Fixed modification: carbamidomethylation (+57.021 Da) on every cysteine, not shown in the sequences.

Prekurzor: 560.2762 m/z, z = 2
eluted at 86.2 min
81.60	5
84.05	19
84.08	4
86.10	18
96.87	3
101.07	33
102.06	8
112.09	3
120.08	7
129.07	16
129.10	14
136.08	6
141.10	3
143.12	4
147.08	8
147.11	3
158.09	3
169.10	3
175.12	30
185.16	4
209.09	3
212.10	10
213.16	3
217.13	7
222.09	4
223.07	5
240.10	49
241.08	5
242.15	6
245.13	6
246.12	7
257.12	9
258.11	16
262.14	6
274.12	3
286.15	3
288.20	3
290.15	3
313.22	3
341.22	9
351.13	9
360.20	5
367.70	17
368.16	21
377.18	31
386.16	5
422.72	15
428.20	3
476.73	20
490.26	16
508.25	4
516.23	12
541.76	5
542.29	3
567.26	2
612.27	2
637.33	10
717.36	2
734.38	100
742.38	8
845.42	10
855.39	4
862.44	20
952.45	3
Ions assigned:
mz,ion
734.38,y6+
240.10,b2-H2O+
101.07,imm(Q)
377.18,y3+
175.12,y1+
368.16,b3-H2O+
862.44,y7+
84.05,imm(E-H2O)
86.10,imm(L/I)
367.70,y6++
258.11,b2+
490.26,y4+
422.72,y7-H2O++
637.33,y5+
845.42,y7-NH3+
257.12,internal QQ
102.06,a1+
120.08,imm(F)
217.13,internal PF-CO
245.13,internal PF
241.08,b2-NH3+
386.16,b3+
290.15,y2+
112.09,imm(R-NH3)
158.09,y1-NH3+
612.27,b5-H2O+
717.36,y6-NH3+
Likeliest peptide: EQQPFISDR, 0.99
PTMs: none; Chemical formula: C48H74N14O17; Precursor mass error: +2.0 ppm; Matched intensity: 68%; Bonds covered: 7 of 8; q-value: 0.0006; Stretches of unproven order: E1-Q2

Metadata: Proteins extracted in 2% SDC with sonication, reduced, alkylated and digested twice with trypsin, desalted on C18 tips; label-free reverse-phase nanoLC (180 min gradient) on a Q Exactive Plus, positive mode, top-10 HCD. The sample: organism: Synechococcus; treatment: cyanophage infection. Digestion protease: trypsin. The fragmentation method was HCD.